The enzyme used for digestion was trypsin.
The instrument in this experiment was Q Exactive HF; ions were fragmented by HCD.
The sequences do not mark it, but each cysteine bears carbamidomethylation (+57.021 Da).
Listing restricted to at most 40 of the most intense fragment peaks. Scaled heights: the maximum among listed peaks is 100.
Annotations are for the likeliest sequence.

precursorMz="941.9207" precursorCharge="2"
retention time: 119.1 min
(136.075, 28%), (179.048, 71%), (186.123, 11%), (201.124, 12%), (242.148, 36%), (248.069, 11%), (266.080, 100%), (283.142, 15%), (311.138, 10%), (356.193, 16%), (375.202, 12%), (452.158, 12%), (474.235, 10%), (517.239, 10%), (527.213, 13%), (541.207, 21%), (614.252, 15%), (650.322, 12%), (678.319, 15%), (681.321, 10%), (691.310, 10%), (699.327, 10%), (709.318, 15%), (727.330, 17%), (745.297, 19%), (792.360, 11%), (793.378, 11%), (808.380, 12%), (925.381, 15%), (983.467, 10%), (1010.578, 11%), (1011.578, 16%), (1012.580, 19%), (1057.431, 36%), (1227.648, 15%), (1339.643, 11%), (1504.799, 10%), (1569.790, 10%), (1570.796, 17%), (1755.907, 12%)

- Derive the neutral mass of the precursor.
  Using (m/z − 1.00728) × 2, the mass is 1881.827 Da.

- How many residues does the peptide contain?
  The peptide has 17 residues.

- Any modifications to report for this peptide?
  The answer is no.

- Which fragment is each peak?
  y1 +C = 179.05, y2 +S = 266.08, y5 +AGF = 541.21, y7 +GF = 745.30, y10 +NPT = 1057.43, b2 +FY = 311.14, b4 +TD = 527.21, b6 +SI = 727.33, y2-H2O = 248.07, y4-H2O = 452.16, y9-H2O = 925.38, b6-H2O = 709.32, b7-H2O = 808.38, a2 = 283.14, SI internal = 201.12, PTGFA internal = 474.24, imm Y = 136.08

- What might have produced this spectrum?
  FYTDSIVNPTGFAGFSC
Estimated confidence: very high

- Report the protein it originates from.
  Pancreatic triacylglycerol lipase (Pnlip, Q6P8U6, Mus musculus), residues 286 to 302.

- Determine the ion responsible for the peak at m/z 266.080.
  The ion y2 gives the peak at m/z 266.080; it corresponds to the last 2 residues (SC), charge 1+.

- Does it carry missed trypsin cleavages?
  Missed cleavages: none.